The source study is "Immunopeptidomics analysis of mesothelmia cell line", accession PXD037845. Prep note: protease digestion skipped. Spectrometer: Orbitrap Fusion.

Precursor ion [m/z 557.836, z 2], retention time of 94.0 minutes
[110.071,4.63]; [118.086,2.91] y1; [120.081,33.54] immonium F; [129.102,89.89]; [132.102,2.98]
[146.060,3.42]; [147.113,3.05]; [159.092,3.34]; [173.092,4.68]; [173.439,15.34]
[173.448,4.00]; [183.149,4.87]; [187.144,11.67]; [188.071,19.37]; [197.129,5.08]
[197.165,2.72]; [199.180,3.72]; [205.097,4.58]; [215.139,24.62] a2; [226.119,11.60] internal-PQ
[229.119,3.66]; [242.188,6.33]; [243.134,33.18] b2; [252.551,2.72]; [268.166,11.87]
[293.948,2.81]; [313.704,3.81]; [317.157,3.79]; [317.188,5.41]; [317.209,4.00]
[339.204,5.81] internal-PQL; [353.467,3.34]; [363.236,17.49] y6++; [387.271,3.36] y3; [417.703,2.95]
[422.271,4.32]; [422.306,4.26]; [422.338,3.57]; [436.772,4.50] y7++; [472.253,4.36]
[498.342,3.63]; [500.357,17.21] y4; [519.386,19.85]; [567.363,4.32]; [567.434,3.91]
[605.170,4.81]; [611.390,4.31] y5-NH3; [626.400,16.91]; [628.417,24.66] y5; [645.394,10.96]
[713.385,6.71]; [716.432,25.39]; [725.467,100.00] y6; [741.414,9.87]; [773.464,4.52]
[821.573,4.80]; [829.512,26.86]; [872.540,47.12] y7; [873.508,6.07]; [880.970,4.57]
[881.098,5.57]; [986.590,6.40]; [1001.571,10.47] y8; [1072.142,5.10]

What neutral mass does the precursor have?
By the relation M = (m/z − 1.00728) × 2, M is 1113.657 Da.

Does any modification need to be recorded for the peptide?
No modifications to list.

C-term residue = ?
It is valine (V).

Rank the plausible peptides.
LEFPQLIRV, very strong

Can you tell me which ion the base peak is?
The m/z 725.467 peak is y6, meaning the last 6 residues (PQLIRV), charge 1+.

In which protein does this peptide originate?
Nuclear receptor 2C2-associated protein (NR2C2AP, Q86WQ0), residues 51 to 59.